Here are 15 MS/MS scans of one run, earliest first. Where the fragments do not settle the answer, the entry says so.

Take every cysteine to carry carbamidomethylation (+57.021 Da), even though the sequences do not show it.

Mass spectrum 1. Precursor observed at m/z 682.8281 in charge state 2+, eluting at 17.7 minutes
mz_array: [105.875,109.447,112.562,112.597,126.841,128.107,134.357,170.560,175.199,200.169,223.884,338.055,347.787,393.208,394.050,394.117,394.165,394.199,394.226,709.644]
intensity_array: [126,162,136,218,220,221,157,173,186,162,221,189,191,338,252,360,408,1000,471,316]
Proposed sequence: no peptide assigned

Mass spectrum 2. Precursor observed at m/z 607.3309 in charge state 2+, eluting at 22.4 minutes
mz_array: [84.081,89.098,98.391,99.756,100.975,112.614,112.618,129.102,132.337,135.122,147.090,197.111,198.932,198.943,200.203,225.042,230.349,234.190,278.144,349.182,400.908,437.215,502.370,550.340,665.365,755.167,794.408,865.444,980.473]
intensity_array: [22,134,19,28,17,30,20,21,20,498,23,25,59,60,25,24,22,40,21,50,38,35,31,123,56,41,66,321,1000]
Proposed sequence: KKEYNSLFGK (uncertain)
Identified fragments: 665.365 = y6 | 84.081 = Imm-K-17 | 129.102 = y1-18

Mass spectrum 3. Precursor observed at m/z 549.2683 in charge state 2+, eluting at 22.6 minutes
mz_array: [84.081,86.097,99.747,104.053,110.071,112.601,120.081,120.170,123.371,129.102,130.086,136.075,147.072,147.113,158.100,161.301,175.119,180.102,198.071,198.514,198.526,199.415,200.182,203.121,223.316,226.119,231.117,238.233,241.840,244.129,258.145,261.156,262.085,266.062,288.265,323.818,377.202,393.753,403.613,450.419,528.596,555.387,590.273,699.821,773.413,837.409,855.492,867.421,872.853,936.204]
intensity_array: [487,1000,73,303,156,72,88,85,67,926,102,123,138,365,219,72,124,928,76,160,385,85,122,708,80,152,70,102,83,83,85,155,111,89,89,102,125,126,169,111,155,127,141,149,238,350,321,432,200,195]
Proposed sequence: no peptide assigned

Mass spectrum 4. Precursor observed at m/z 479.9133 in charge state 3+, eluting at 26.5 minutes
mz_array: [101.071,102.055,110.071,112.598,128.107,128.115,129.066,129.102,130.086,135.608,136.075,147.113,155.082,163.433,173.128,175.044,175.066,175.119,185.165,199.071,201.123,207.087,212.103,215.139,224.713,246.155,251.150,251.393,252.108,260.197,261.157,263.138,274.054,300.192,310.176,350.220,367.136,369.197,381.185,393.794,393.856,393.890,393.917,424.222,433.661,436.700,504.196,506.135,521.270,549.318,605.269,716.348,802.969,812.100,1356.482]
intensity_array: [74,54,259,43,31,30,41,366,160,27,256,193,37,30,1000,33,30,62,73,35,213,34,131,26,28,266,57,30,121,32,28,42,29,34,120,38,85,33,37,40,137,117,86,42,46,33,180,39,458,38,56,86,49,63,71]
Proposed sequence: no peptide assigned

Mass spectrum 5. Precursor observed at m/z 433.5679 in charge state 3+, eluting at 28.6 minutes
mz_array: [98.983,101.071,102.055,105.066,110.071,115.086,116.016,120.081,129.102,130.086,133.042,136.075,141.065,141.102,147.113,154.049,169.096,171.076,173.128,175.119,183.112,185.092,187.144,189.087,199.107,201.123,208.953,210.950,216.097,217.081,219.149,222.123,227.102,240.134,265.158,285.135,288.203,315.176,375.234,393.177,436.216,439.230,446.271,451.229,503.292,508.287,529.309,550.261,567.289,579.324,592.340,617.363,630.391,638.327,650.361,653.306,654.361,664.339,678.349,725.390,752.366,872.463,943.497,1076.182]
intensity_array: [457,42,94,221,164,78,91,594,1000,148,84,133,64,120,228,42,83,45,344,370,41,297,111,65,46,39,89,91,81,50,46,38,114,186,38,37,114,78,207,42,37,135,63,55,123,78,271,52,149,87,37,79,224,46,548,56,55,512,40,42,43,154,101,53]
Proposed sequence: no confident match

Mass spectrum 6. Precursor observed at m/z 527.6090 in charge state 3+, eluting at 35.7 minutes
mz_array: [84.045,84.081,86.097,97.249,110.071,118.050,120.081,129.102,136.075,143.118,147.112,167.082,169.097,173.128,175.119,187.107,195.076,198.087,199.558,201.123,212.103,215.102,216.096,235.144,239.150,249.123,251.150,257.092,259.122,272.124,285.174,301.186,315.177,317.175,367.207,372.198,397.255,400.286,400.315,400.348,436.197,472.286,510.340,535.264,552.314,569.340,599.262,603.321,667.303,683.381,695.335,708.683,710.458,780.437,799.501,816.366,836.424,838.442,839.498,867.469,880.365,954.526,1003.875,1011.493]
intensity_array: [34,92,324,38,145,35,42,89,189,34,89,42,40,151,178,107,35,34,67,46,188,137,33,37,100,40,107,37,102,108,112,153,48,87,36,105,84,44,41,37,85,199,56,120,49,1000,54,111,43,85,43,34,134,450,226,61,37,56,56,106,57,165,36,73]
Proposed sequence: NTLQIGDHVQVSGGR (outside chance)
Identified fragments: 86.097 = Imm-L/I | 175.119 = y1 | 301.186 = a3 | 110.071 = Imm-H | 603.321 = y6 | 1011.493 = y10 | 552.314 = b5-18 | 695.335 = b14-17(2+) | 84.045 = Imm-Q-17 | 198.087 = b2-18 | 216.096 = b2
Likely interfering peptide: VDETVIHLK, 2+, precursor 527.30. Ions: 147.112 = y1 | 215.102 = b2 | 397.255 = y3 | 510.340 = y4 | 710.458 = y6 | 839.498 = y7 | 954.526 = y8

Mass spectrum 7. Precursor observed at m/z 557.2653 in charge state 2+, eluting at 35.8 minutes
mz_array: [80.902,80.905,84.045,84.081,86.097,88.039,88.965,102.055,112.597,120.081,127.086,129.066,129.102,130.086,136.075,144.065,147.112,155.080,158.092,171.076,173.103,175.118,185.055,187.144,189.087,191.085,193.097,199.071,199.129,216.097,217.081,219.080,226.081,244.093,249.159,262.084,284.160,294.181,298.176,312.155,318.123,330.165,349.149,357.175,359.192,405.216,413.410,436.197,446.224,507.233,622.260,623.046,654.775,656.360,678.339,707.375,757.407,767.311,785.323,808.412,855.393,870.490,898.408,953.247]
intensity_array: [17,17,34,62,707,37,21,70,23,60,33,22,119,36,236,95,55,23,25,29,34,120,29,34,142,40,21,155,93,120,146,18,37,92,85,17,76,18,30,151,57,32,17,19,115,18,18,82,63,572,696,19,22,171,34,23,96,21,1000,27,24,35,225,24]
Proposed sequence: unidentified
A peptide near this m/z would explain some peaks: NEITPLSPDK, 2+, precursor 557.29. Ions: 147.112 = y1 | 244.093 = b2 | 357.175 = b3 | 359.192 = y3 | 446.224 = y4 | 656.360 = y6 | 757.407 = y7 | 870.490 = y8

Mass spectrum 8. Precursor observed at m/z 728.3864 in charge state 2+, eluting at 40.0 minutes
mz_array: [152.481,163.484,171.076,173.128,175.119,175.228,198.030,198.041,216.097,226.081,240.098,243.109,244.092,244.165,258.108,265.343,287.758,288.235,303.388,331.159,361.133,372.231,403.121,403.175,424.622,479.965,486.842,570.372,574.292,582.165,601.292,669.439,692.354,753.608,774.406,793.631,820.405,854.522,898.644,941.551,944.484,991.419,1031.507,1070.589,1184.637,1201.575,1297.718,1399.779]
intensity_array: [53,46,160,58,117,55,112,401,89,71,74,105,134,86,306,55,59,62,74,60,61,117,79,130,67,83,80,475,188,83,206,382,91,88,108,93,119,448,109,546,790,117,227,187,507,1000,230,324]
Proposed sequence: unassigned
A peptide near this m/z would explain some peaks: VDQNQSLTLNESGQVAVRPK, 3+, precursor 728.38. Ions: 244.165 = y2 | 570.372 = y5 | 669.439 = y6 | 854.522 = y8 | 941.551 = y9 | 1070.589 = y10 | 1184.637 = y11 | 1297.718 = y12

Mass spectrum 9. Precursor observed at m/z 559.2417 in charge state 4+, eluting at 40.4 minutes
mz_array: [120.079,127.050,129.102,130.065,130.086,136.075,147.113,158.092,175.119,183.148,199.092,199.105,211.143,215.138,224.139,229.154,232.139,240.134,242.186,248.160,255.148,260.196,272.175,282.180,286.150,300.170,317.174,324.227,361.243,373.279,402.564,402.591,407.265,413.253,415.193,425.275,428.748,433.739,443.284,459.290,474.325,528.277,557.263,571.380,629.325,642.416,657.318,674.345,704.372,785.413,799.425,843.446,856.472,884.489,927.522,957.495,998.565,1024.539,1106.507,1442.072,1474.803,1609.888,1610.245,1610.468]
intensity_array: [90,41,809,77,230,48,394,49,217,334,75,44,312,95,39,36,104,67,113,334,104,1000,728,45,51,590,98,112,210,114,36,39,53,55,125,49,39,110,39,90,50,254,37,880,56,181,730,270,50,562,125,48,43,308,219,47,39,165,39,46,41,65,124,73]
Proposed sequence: unassigned

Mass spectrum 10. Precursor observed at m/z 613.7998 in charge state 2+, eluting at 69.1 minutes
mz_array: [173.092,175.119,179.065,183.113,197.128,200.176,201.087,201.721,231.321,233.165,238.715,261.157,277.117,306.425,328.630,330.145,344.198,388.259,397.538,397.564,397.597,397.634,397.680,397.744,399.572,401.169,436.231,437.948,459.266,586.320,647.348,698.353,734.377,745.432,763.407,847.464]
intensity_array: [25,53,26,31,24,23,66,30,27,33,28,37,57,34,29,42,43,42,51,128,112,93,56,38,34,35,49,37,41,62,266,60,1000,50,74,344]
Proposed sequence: unknown

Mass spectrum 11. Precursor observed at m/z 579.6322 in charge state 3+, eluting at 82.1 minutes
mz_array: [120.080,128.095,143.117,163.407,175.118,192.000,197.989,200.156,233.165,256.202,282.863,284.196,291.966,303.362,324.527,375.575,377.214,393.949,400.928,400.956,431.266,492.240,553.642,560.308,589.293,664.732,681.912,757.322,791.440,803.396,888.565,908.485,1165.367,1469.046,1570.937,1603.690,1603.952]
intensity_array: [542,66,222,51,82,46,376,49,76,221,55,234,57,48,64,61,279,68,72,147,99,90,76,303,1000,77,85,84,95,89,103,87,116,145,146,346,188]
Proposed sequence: unknown

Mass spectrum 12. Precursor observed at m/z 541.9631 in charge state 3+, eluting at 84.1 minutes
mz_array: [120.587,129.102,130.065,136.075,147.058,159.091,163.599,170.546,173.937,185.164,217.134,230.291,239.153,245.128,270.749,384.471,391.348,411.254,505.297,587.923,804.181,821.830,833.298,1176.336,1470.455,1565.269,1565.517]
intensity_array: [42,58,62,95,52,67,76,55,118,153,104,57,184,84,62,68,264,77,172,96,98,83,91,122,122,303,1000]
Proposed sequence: unidentified

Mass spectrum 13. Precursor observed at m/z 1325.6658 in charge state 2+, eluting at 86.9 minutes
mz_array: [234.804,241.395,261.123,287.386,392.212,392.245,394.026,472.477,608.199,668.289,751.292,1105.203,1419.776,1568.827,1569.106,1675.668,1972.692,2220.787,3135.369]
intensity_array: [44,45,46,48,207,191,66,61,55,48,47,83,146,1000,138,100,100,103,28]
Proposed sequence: no peptide assigned

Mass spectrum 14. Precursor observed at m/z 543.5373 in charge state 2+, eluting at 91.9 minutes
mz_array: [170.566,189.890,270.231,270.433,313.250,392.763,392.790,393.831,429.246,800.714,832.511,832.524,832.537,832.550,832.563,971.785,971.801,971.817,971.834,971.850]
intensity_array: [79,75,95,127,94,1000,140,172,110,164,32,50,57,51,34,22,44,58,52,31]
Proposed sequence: none found

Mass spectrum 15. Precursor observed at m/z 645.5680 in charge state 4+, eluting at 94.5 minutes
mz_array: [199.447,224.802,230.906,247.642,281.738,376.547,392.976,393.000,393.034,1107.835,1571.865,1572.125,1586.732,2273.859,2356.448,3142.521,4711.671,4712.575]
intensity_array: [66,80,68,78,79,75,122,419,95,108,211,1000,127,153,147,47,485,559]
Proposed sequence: no confident match

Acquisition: The sample is from Schistosoma mansoni. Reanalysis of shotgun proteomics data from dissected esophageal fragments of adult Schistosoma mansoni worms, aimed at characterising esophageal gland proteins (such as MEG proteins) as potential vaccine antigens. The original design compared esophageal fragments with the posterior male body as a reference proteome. Sample conditions: material: esophageal fragment of adult worm; time: adult, 45 days after mouse infection. Proteins were cut into peptides with trypsin. The experiment used Q Exactive HF as its mass spectrometer.